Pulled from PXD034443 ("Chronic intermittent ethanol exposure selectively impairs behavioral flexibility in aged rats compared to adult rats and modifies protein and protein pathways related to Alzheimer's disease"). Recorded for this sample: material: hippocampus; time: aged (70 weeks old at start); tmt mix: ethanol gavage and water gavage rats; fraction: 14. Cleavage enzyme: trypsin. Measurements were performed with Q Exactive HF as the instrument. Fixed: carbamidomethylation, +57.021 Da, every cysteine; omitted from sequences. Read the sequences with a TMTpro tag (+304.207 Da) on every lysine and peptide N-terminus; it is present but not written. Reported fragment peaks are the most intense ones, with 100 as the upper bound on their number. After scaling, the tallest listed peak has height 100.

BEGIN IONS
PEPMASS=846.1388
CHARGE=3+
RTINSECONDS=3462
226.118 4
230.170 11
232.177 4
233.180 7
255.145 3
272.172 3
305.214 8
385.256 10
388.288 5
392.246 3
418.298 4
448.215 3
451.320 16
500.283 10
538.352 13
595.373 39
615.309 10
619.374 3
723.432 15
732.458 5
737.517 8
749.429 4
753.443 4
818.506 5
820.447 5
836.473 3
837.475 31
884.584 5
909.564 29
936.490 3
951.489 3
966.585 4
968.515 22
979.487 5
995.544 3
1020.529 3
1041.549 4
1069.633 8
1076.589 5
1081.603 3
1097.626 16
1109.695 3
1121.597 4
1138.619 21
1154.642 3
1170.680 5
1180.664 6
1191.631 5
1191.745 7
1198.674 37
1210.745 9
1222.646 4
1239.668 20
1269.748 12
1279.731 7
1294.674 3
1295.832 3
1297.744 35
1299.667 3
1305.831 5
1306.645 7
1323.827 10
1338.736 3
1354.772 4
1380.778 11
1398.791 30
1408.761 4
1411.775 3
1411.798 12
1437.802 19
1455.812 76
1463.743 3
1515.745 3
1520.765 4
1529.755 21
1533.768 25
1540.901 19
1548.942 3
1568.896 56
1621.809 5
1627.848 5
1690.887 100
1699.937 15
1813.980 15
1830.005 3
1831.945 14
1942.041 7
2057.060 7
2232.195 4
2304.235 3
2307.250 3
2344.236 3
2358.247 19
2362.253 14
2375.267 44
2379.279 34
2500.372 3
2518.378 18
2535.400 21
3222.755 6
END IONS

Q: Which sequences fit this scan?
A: KGDGMTVTGLMNQGSK, 99%

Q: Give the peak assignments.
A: y1 at 451.32; y2 at 538.35; y3 at 595.37; y4 at 723.43; y5 at 837.48; y6 at 968.52; y7 at 1081.60; y8 at 1138.62; y9 at 1239.67; y10 at 1338.74; y13 at 1627.85; b1 at 737.52; b3 at 909.56; b4 at 966.59; b5 at 1097.63; b6 at 1198.67; b7 at 1297.74; b8 at 1398.79; b9 at 1455.81; b10 at 1568.90; b11 at 1699.94; b12 at 1813.98; b13 at 1942.04; y5-NH3 at 820.45; y6-NH3 at 951.49; y8-NH3 at 1121.60; y9-NH3 at 1222.65; b6-H2O at 1180.66; b7-H2O at 1279.73; b8-H2O at 1380.78; b9-H2O at 1437.80; a5 at 1069.63; a6 at 1170.68; a7 at 1269.75; a10 at 1540.90; whole tag at 305.21

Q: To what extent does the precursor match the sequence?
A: m/z (calc) = 846.1396; error = -1.0 ppm.

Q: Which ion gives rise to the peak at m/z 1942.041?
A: Peak at m/z 1942.041, assigned b13: the first 13 residues (KGDGMTVTGLMNQ), charge 1+.

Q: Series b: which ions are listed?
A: b1, b3, b4, b5, b6, b7, b8, b9, b10, b11, b12 and b13.

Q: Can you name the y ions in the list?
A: y1, y2, y3, y4, y5, y6, y7, y8, y9, y10 and y13.